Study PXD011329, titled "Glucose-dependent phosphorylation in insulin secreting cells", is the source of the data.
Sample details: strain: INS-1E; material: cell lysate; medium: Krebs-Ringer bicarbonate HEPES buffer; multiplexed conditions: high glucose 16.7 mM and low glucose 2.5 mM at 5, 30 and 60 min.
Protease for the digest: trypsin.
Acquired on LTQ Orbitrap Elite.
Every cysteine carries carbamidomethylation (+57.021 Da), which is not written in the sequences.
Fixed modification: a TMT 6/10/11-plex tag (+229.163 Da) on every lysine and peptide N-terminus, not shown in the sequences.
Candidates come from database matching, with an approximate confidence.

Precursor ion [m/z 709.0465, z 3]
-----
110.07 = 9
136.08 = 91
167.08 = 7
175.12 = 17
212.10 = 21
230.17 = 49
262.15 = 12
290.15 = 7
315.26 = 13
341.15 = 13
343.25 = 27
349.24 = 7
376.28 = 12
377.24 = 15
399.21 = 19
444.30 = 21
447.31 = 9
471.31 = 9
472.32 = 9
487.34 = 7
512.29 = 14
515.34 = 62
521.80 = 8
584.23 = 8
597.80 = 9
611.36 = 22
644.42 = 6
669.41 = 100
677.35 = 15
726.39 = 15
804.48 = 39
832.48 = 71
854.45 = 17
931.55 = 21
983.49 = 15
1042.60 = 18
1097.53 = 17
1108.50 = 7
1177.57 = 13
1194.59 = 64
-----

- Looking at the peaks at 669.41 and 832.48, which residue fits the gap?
  The gap equals 163.07 and corresponds to tyrosine (Y), which has a residue mass of 163.06.

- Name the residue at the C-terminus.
  R, that is, arginine.

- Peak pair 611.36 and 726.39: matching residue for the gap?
  A residue mass of 115.03, that of aspartate (D), matches the observed gap of 115.03.

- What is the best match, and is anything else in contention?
  1. LTAPGYVPNEQDVLHSR: very strong

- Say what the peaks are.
  immonium H 110.07
immonium Y 136.08
y1 175.12
PN internal 212.10
tag ion 230.17
y2 262.15
a1 315.26
PNE internal 341.15
b1 343.25
y3 399.21
b2 444.30
a3 487.34
y4 512.29
b3 515.34
PNEQD internal 584.23
y10(2+) 597.80
y5 611.36
b5 669.41
y6 726.39
a6 804.48
b6 832.48
y7 854.45
b7 931.55
y8 983.49
y9 1097.53
y10-NH3 1177.57
y10 1194.59

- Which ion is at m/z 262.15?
  What appears at m/z 262.15 is y2, namely the last 2 residues (SR), charge 1+.

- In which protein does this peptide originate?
  Guanine nucleotide-binding protein G(t) subunit alpha-3 (Gnat3, P29348), residues 162 to 178.